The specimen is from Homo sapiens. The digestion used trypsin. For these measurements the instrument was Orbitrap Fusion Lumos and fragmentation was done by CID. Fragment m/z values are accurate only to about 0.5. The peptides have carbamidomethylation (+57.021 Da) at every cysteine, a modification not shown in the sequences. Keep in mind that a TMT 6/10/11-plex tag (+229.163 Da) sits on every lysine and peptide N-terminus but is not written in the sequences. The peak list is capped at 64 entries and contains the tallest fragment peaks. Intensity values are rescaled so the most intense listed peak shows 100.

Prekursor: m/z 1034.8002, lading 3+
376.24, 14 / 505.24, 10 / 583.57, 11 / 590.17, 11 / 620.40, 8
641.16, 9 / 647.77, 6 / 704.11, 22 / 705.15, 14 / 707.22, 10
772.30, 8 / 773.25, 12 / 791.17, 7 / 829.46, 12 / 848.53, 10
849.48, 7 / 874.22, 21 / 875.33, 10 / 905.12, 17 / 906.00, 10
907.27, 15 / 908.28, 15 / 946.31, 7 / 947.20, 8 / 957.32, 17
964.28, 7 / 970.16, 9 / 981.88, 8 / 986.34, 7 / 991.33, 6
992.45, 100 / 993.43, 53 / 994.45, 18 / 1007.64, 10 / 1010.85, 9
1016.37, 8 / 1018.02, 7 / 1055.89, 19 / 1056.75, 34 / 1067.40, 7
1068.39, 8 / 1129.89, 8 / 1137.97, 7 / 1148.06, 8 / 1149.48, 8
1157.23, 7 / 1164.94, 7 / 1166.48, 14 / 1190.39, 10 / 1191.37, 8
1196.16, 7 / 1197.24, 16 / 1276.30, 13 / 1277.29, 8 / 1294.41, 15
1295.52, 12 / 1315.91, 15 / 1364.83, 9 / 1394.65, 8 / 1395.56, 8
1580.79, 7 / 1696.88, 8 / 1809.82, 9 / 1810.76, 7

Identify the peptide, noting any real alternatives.
VLQAMGYPTGFDADIECMS[+79.9663]SDEK [85%] / VLQAMGYPTGFDADIECMSS[+79.9663]DEK [15%]
Same sequence; the site is what is uncertain.

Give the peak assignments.
y1 376.24 | y2 505.24 | y3 620.40 | y8++ 647.77 | y4 707.22 | b5 772.30 | b6 829.46 | b14++ 848.53 | y5 874.22 | y5 iso1 875.33 | b15++ 905.12 | y14-H3PO4++ 908.28 | y14++ 957.32 | b7 992.45 | b7 iso1 993.43 | y15++ 1007.64 | y16++ 1055.89 | y7-H3PO4 1067.40 | b19-H3PO4++ 1149.48 | y8 1294.41 | y8 iso1 1295.52 | b11 1394.65 | b11 iso1 1395.56 | b13 1580.79

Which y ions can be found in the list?
y1, y2, y3, y4, y5, y8, y14, y15 and y16.

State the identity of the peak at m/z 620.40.
m/z 620.40 corresponds to y3, i.e. the last 3 residues (DEK), charge 1+.

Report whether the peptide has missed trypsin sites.
It has none.

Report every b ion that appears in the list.
b5, b6, b7, b11, b13, b14 and b15.